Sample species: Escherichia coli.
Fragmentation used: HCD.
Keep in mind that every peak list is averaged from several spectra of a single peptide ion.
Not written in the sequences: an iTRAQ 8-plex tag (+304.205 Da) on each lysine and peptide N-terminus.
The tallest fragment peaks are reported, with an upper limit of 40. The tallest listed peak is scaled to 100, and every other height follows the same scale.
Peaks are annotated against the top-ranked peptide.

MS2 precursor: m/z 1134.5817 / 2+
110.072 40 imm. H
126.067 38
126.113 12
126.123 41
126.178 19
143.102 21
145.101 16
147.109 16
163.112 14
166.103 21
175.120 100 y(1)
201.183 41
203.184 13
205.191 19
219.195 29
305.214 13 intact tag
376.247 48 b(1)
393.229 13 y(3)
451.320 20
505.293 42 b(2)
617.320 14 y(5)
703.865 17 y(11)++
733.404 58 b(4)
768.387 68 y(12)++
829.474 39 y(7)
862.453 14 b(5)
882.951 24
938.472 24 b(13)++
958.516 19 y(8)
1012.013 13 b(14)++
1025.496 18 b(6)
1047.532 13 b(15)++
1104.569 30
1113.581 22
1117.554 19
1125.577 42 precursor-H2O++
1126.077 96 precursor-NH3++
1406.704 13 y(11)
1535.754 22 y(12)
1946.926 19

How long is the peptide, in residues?
Residues: 16.

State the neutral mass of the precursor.
2267.149 Da, obtained as 2 × (m/z − 1.00728).

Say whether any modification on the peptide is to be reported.
Negative.

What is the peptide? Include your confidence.
AELDEYREELVSHFAR
Confidence in the match: 0.99
Next best: none

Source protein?
Z-ring associated protein G (zapG, P0ADW3), residues 43 to 58.

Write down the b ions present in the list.
b1, b2, b4, b5, b6, b13, b14 and b15.